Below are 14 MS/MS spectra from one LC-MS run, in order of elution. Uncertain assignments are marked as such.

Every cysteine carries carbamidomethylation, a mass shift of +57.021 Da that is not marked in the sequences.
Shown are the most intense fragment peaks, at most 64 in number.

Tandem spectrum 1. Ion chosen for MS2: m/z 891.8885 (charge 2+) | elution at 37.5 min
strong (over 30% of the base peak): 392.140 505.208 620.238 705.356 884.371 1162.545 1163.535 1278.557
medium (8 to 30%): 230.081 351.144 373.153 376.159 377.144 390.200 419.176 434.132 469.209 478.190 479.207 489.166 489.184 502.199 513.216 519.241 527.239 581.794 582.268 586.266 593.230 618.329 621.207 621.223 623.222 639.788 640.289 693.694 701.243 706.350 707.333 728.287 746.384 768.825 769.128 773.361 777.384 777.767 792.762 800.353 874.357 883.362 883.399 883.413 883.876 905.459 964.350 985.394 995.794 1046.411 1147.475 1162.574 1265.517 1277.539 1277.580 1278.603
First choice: NN(deam)FEDPCSLSVENEK (0.45); alternatively NNFEDPCSLSVENEK isolated at M+1 (0.35); alternatively N(deam)NFEDPCSLSVENEK (0.10)
Identified fragments (top candidate):
mz,ion
390.200,y3+
519.241,y4+
905.459,y8+
1162.545,y10+
1277.580,y11+
230.081,b2+
377.144,b3+
621.207,b5+
768.825,y13-NH3++
489.166,b4-NH3+
701.243,b6-NH3+
883.362,precursor-NH3++

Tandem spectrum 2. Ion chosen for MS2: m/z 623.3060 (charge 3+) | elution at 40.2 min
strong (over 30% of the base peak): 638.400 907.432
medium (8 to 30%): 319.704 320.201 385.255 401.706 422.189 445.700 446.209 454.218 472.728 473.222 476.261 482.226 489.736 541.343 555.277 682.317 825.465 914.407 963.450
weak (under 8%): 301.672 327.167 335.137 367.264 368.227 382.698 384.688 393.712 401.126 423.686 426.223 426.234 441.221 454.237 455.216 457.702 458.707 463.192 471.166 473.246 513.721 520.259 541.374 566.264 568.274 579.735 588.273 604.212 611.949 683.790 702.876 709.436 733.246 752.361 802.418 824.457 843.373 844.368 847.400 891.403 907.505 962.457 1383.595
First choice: APSAVECQAEDAPGVPLR isolated at M+1 (0.99)
Molecular formula: C78H127N23O28S; Bond coverage: 11 of 17; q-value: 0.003; Order taken from the database: A1-A4, C7-Q8, P16-R18
Identified fragments:
mz,ion
385.255,y3+
541.343,y5+
638.400,y6+
319.704,y6++
709.436,y7+
824.457,y8+
327.167,b4+
426.234,b5+
555.277,b6+
843.373,b8+
914.407,b9+
1383.595,b14+
368.227,y3-NH3+
825.465,y8+ iso1

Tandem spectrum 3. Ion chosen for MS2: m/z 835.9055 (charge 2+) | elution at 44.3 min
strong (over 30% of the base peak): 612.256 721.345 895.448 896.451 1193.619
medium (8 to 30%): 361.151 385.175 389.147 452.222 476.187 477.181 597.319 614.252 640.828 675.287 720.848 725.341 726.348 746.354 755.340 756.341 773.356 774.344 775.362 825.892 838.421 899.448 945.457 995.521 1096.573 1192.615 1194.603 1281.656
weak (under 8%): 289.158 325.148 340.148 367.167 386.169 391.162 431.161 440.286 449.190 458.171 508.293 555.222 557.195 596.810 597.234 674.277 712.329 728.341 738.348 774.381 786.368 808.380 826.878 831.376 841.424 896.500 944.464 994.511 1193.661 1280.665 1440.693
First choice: VECSPTVGLICYNR isolated at M+3 (0.99)
Molecular formula: C70H114N20O23S2; Bond coverage: 9 of 13; Order taken from the database: V1-C3, P5-T6, N13-R14
Identified fragments:
mz,ion
289.158,y2+
452.222,y3+
612.256,y4+
725.341,y5+
838.421,y6+
895.448,y7+
994.511,y8+
1192.615,y10+
596.810,y10++
389.147,b3+
476.187,b4+
674.277,b6+
773.356,b7+
458.171,b4-H2O+
555.222,b5-H2O+
755.340,b7-H2O+
361.151,a3+
825.892,precursor-NH3++
726.348,y5+ iso1
756.341,b7-H2O+ iso1
896.451,y7+ iso1
995.521,y8+ iso1
1193.619,y10+ iso1

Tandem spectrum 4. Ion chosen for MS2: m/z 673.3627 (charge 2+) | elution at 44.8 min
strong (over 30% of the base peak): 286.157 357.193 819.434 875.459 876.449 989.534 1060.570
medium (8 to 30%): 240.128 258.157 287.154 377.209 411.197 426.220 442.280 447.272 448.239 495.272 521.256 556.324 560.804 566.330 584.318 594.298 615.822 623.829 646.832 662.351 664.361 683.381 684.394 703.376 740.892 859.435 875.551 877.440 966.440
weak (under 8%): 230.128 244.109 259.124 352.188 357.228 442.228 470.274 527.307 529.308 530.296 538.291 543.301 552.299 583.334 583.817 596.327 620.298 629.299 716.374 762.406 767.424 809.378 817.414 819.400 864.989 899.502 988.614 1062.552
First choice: VWALGGVNTATQ(deam)K (0.90); alternatively VWALGGVN(deam)TATQK (0.05)
Molecular formula: C60H96N16O19; Precursor error: +5.3 ppm; Bond coverage: 9 of 12; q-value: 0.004; Order taken from the database: N8-T9, T11-K13
Identified fragments (top candidate):
mz,ion
377.209,y3+
448.239,y4+
762.406,y7+
819.434,y8+
876.449,y9+
989.534,y10+
495.272,y10++
1060.570,y11+
623.829,y12++
286.157,b2+
357.193,b3+
470.274,b4+
527.307,b5+
584.318,b6+
683.381,b7+
259.124,y2-NH3+
859.435,y9-NH3+
258.157,a2+
556.324,a6+
664.361,precursor-H2O++

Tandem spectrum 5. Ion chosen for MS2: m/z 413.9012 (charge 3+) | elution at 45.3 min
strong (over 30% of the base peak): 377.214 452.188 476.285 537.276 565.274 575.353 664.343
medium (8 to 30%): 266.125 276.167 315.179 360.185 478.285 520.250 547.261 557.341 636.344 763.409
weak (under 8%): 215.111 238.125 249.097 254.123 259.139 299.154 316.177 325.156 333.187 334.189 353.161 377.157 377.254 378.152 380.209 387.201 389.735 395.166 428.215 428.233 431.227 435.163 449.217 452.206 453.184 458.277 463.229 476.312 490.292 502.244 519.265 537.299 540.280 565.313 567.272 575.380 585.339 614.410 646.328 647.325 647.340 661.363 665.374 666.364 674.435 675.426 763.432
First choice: HQEGLVVVTTR isolated at M+1 (0.99)
Molecular formula: C53H91N17O17; Bond coverage: 8 of 10; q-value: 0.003; Order taken from the database: H1-Q2, T10-R11
Identified fragments:
mz,ion
276.167,y2+
377.214,y3+
476.285,y4+
575.353,y5+
266.125,b2+
395.166,b3+
452.188,b4+
565.274,b5+
664.343,b6+
763.409,b7+
259.139,y2-NH3+
360.185,y3-NH3+
458.277,y4-H2O+
557.341,y5-H2O+
478.285,y9-H2O++
249.097,b2-NH3+
377.157,b3-H2O+
435.163,b4-NH3+
547.261,b5-H2O+
646.328,b6-H2O+
537.276,a5+
636.344,a6+
428.215,internal QEGL

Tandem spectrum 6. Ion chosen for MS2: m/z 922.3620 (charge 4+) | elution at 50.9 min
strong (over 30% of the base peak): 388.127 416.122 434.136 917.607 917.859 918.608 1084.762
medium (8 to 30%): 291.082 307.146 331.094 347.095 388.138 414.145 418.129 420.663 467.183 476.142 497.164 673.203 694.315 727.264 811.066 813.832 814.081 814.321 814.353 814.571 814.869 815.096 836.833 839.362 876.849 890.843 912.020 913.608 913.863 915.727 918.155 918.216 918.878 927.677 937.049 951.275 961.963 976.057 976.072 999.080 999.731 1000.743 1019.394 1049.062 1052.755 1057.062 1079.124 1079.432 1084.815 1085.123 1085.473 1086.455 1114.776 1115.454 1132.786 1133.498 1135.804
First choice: not identified

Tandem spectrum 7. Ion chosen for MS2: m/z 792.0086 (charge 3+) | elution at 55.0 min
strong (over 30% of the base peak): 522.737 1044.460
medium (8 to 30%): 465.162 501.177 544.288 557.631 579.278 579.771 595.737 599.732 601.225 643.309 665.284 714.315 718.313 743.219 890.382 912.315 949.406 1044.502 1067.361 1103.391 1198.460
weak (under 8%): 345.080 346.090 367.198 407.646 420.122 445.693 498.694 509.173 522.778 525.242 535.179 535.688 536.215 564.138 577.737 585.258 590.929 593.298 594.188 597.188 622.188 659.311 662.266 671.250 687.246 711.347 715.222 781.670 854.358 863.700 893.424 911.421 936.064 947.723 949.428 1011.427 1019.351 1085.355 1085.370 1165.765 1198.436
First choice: DSCGCYSVSSILPGCADPWNK isolated at M+1 (0.90)
Molecular formula: C99H149N27O35S3; Bond coverage: 8 of 20; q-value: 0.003; Order taken from the database: D1-G4, C5-Y6, S7-S10, P13-G14, C15-A16, P18-K21
Identified fragments:
mz,ion
544.288,y4+
659.311,y5+
890.382,y7+
445.693,y7++
1044.460,y9+
522.737,y9++
579.278,y10++
420.122,b4+
743.219,b6+
1103.391,b10+
345.080,b3-H2O+
1085.370,b10-H2O+
1198.460,b11-H2O+
715.222,a6+
501.177,internal PGCAD

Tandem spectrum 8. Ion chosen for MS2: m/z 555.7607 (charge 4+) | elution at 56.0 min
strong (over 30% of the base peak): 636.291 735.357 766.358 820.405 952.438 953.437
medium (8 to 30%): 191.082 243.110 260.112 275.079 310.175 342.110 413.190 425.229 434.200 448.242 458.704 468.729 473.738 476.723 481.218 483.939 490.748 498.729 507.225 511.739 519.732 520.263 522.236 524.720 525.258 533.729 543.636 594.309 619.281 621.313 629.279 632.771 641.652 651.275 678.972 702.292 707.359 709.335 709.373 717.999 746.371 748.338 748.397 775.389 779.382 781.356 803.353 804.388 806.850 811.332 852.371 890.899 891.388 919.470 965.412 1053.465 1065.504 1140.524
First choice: ALNAAHGGQVCSTWGDFHYK isolated at M+1 (0.99)
Molecular formula: C98H139N29O29S; Bond coverage: 9 of 19; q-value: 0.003; Order taken from the database: A1-L2, N3-Q9, S12-T13, F17-H18, Y19-K20
Identified fragments:
mz,ion
310.175,y2+
594.309,y4+
709.335,y5+
766.358,y6+
952.438,y7+
476.723,y7++
1140.524,y9+
678.972,y18+++
820.405,b9+
919.470,b10+
748.338,y6-H2O+
1065.504,y19-H2O++
243.110,internal GGQ
953.437,y7+ iso1

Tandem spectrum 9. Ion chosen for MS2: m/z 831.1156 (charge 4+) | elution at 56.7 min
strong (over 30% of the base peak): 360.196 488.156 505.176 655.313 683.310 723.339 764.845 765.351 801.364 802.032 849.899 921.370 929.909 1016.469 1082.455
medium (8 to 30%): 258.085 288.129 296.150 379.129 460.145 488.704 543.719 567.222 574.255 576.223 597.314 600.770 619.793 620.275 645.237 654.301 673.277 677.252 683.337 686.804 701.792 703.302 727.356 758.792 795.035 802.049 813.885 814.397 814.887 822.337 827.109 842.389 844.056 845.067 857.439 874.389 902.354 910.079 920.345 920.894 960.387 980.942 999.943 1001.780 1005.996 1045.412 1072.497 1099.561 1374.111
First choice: TWQCTDQPCLATCAVYGDGHYLTFDGQR isolated at M+1 (0.90)
Molecular formula: C142H206N40O47S3; Bond coverage: 10 of 27; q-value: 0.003; Order taken from the database: T1-W2, Q3-C4, T5-Q7, P8-C9, L10-T12, A14-V15, G17-L22, T23-D25, G26-R28
Identified fragments:
mz,ion
360.196,y3+
723.339,y6+
683.310,y12++
764.845,y13++
849.899,y15++
929.909,y16++
620.275,y16+++
1072.497,y19++
288.129,b2+
576.223,b4+
920.345,b7+
920.894,y16-H2O++
902.354,b7-H2O+
765.351,y13++ iso1

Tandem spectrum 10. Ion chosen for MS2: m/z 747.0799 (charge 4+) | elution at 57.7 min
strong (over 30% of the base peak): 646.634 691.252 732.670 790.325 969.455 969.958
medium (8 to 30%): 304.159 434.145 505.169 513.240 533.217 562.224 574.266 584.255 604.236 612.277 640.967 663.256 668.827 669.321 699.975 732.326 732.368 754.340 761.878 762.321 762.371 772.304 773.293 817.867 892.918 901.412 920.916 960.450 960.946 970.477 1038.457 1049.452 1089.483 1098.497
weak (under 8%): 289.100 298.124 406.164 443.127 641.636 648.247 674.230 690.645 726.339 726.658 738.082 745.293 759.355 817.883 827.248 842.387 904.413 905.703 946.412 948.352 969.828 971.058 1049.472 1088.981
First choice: WSCQEVPCPGTCSVLGGAHFSTFDER isolated at M+1 (0.99)
Molecular formula: C127H186N36O42S3; Bond coverage: 13 of 25; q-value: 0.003; Order taken from the database: W1-C3, Q4-E5, G10-C12, S13-V14, G16-A18, S21-D24, E25-R26
Identified fragments:
mz,ion
304.159,y2+
754.340,y6+
901.412,y7+
1038.457,y8+
612.277,y11++
668.827,y12++
761.878,y14++
920.916,y17++
969.455,y18++
646.634,y18+++
1049.452,y19++
699.975,y19+++
732.326,y20+++
434.145,b3+
691.252,b5+
790.325,b6+
960.450,y18-H2O++
960.946,y18-NH3++
1088.981,y20-H2O++
1089.483,y20-NH3++
674.230,b5-NH3+
772.304,b6-H2O+
773.293,b6-NH3+
663.256,a5+
762.321,a6+
289.100,internal CQ
505.169,internal SCQE
969.958,y18++ iso1

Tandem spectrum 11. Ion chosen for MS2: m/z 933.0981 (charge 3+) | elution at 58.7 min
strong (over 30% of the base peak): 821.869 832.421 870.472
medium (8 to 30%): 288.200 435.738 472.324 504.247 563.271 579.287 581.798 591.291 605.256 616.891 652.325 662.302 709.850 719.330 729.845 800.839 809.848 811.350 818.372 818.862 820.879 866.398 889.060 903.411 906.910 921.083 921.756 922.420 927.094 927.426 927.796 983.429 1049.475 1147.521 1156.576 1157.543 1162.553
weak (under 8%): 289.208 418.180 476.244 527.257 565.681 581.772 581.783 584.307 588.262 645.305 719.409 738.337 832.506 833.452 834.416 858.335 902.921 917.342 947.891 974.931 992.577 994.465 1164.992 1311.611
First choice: VPGSYSGALCGLCGNFN(deam)GDPADDLALR (0.85)
Molecular formula: C118H181N33O42S2; Precursor error: +8.6 ppm; Bond coverage: 11 of 26; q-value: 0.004; Order taken from the database: V1-Y5, S6-A8, G14-F16, N17-D19, P20-D23, L24-A25, L26-R27
Identified fragments:
mz,ion
288.200,y2+
472.324,y4+
870.472,y8+
435.738,y8++
1157.543,y11+
738.337,y14++
818.372,y15++
903.411,y17++
983.429,y18++
1147.521,y22++
504.247,b5+
719.330,b8+
832.421,b9+
1049.475,b11+
1162.553,b12+
809.848,y15-NH3++
866.398,y16-NH3++
927.094,precursor-H2O+++
927.426,precursor-NH3+++

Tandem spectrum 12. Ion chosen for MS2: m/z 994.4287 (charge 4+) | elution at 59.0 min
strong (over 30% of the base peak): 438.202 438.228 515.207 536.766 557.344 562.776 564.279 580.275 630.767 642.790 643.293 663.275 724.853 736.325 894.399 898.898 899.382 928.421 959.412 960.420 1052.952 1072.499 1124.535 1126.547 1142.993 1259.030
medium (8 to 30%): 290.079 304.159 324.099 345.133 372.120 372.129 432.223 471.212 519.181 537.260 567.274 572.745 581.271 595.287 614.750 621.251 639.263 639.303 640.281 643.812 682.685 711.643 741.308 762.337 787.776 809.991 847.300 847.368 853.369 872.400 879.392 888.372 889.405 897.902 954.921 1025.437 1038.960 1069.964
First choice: CEVPGGPESDTFAISCETQICSTYCPVGFEYQER isolated at M+1 (0.55)
Identified fragments:
mz,ion
432.223,y3+
595.287,y4+
928.421,y7+
1124.535,y9+
562.776,y9++
642.790,y10++
954.921,y15++
290.079,b2+
438.202,internal PGGPE
643.293,y10++ iso1

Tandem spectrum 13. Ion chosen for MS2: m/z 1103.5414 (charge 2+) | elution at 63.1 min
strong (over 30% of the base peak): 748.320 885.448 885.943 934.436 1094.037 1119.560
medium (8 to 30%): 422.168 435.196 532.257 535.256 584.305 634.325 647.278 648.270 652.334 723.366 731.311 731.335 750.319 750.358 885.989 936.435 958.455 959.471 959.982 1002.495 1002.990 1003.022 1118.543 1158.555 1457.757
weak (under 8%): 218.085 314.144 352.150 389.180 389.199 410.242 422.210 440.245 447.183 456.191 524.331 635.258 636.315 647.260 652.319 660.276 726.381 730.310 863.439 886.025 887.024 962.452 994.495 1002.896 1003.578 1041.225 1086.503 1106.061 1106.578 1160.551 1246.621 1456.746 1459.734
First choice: AESFPDTPLQALGQDVICDK isolated at M+2 (0.99)
Molecular formula: C95H150N24O34S; Bond coverage: 10 of 19; Order taken from the database: A1-E2, S3-F4, P5-D6, P8-L9, A11-L12, G13-D15, C18-K20
Identified fragments:
mz,ion
422.168,y3+
535.256,y4+
634.325,y5+
934.436,y8+
1118.543,y10+
1246.621,y11+
1456.746,y13+
885.448,y16++
1002.495,y18++
647.260,b6+
748.320,b7+
958.455,b9+
1086.503,b10+
731.335,y6-H2O+
730.310,b7-H2O+
1094.037,precursor-NH3++
410.242,internal PLQA
652.334,internal PDTPLQ
731.311,b7-H2O+ iso1
885.943,y16++ iso1
1002.990,y18++ iso1
1457.757,y13+ iso1

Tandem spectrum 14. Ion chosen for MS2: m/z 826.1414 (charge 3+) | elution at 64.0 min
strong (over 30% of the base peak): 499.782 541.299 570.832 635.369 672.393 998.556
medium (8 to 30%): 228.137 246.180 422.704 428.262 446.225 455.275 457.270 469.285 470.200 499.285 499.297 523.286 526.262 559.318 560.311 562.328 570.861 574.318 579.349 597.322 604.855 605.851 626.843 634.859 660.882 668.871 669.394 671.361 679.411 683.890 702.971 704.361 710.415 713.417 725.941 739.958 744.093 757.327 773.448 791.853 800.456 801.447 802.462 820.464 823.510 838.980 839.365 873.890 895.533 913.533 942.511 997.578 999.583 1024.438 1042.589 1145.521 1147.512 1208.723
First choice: VTSASILQLQVQPLPN(deam)GQELLVK (0.55); alternatively VTSASILQLQVQPLPNGQ(deam)ELLVK (0.05)
Identified fragments (top candidate):
mz,ion
246.180,y2+
998.556,y9+
499.782,y9++
604.855,y11++
668.871,y12++
838.980,y15++
446.225,b5+
559.318,b6+
672.393,b7+
800.456,b8+
913.533,b9+
773.448,y14-H2O++
541.299,b6-H2O+
895.533,b9-H2O+
820.464,precursor-NH3+++

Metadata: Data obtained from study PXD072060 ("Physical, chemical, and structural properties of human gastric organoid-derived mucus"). Species in the dataset: Homo sapiens and Sus scrofa domesticus. Enzymatic digestion was performed using trypsin. Spectrometer: Bruker Daltonics timsTOF series.